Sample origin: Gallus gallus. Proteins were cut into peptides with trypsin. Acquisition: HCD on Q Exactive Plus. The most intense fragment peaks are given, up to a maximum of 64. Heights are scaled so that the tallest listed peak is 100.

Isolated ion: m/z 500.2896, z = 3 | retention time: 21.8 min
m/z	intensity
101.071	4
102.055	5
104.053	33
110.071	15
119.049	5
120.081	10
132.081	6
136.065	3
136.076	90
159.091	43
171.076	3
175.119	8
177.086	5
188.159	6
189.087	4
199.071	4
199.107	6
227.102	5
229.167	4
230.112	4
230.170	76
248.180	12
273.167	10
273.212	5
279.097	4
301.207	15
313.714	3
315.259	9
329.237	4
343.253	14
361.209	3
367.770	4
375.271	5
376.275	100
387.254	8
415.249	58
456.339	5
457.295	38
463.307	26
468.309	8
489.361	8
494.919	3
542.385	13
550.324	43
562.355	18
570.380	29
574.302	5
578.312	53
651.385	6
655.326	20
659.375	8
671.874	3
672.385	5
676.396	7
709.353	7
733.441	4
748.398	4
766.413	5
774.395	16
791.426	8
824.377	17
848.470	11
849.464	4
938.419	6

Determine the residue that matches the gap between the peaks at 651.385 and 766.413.
The spacing of 115.028 matches aspartate (D), whose residue mass is 115.027.

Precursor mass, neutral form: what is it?
1497.847 Da, i.e. (m/z − 1.00728) × 3.

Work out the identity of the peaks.
y1+ +K(+229.16) 376.275; y2+ +S 463.307; y4+ +TS 651.385; y5+ +D 766.413; b1+ +(+229.16)-I 343.253; b2+ +N 457.295; b3+ +L 570.380; b4+ +Y 733.441; b5+ +D 848.470; y5-H2O+ 748.398; a1+ 315.259; a3+ 542.385; imm(Y) 136.076; whole tag 230.170

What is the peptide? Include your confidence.
(+229.16)-INLYDTSSK(+229.16)
Estimated confidence: 0.99
Probably co-isolated: (+229.16)-ANYMDNWK(+229.16), 3+, precursor 500.60. Ions: b2+ 415.249; y2+ 562.355; b3+ 578.312; y3+ 676.396; b4+ 709.353; y4+ 791.426; b5+ 824.377; b6+ 938.419